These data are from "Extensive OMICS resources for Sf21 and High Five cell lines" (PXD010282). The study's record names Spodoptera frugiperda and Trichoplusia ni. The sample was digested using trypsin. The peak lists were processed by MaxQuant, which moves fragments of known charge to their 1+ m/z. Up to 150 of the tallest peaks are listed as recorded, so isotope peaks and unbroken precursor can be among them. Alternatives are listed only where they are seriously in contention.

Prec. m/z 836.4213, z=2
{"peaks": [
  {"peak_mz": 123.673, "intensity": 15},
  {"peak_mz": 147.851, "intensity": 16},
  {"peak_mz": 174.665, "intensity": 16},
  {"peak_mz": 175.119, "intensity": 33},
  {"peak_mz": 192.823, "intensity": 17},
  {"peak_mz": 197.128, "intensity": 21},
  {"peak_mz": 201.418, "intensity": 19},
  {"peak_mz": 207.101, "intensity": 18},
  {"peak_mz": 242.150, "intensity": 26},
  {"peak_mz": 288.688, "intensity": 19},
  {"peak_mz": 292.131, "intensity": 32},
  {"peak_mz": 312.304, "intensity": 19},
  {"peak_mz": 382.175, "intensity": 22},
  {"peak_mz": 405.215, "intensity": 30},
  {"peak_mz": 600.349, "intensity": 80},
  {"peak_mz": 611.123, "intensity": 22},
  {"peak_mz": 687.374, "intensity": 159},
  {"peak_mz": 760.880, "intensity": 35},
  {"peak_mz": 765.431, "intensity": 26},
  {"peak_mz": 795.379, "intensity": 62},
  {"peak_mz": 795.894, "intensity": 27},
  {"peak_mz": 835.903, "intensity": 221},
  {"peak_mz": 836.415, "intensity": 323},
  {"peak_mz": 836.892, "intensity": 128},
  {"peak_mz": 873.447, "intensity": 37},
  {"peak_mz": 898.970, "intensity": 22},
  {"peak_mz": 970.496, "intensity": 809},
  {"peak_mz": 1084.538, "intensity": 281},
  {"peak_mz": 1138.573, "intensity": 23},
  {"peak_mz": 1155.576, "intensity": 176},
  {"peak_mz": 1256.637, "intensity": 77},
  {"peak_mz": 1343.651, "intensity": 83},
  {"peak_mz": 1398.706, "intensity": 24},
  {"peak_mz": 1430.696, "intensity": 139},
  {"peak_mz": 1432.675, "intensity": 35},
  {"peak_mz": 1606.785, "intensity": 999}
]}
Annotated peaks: {"175.12": "y1", "242.15": "b3", "600.35": "y6", "687.37": "y7", "836.42": "prec^2+", "873.45": "y9", "970.50": "y10", "1084.54": "y11", "1155.58": "y12", "1256.64": "y13", "1343.65": "y14", "1430.70": "y15"}
Match: AAVSSTANPGESPGGTLR
Posterior probability: 99%
Could also be: none
Calculated mass: 1670.8224 Da; Bonds covered: 10 of 17; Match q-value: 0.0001; Source protein: Histone-lysine N-methyltransferase 2C-like (LOC113500809, A0A7E5W9Z4); Position in protein: 1131-1148; Order taken from the database: A1-V3, G10-E11, P13-L17